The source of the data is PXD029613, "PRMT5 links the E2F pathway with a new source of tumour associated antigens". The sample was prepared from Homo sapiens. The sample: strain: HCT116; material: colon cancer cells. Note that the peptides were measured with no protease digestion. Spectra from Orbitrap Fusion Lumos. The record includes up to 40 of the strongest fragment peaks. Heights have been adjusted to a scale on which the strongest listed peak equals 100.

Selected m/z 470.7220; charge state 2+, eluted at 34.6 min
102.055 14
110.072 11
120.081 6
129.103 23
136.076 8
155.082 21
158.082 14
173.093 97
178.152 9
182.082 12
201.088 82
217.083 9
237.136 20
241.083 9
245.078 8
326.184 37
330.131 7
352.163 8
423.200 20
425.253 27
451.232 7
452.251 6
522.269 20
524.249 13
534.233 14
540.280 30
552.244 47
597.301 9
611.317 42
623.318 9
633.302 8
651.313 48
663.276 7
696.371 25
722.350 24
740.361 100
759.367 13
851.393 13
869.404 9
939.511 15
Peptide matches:
#1 AEEADVHVA | 98%
PTMs: none | Chemical formula: C39H61N11O16 | Precursor mass error: -0.3 ppm | Matched intensity: 63% | Bond coverage: 7 of 8 | From protein: Enolase-phosphatase E1 (ENOPH1, Q9UHY7) | Protein's organism: Homo sapiens
Identified fragments:
  326.18 y(3)
  425.25 y(4)
  540.28 y(5)
  611.32 y(6)
  740.36 y(7)
  869.40 y(8)
  201.09 b(2)
  330.13 b(3)
  851.39 b(8)
  522.27 y(5)-H2O
  722.35 y(7)-H2O
  173.09 a(2)
  237.14 int(VH)
  352.16 int(DVH)
  423.20 int(ADVH)
  451.23 int(DVHV)
  102.06 Imm-E
  110.07 Imm-H